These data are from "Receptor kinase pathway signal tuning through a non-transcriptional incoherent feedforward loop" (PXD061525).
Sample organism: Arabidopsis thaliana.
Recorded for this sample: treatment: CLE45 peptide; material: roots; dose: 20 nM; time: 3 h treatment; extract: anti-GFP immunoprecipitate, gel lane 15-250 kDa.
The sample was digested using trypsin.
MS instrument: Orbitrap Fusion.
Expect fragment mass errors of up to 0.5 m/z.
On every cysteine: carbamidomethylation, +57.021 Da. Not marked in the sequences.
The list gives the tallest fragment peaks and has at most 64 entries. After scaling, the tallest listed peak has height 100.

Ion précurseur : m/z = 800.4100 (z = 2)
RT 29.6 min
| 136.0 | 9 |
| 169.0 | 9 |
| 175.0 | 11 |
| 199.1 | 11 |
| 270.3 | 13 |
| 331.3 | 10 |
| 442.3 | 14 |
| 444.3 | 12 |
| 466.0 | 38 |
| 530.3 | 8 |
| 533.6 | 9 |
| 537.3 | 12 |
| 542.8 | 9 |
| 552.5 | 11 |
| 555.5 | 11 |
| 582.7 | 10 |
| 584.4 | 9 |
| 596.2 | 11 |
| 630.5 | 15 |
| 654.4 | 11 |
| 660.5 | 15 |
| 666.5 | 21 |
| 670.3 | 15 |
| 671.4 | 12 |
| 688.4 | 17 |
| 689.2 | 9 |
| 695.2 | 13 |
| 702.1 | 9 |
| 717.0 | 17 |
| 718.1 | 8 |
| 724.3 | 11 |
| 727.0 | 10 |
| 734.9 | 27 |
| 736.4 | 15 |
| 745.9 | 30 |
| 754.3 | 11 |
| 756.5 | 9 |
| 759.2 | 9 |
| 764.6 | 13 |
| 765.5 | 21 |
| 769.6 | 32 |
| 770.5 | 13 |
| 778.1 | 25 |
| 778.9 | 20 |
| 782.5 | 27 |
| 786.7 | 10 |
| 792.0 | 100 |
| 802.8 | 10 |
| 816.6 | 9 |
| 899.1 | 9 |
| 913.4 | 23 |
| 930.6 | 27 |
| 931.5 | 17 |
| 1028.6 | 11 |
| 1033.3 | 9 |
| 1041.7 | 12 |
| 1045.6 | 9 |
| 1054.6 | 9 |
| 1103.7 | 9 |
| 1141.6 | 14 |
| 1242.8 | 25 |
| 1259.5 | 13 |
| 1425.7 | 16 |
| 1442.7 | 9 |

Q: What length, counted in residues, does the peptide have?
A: Residue count: 14.

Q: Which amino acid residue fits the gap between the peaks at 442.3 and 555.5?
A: The residue matching the gap of 113.2 is leucine or isoleucine (L/I), residue mass 113.1.

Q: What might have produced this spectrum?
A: APTATLDNNEELRR
Conf.: 0.99
Not ruled out: n/a

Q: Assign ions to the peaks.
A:
ion	m/z
b2	169.0
b3	270.3
y2	331.3
b5	442.3
y3	444.3
y7^2+	466.0
b6-H2O	537.3
b6	555.5
y10^2+	630.5
b7	670.3
y6	816.6
y7	930.6
y7 isotope	931.5
y8	1045.6
b13	1425.7

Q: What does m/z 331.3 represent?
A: m/z: 331.3 | Ion: y2 | Description: the last 2 residues (RR), charge 1+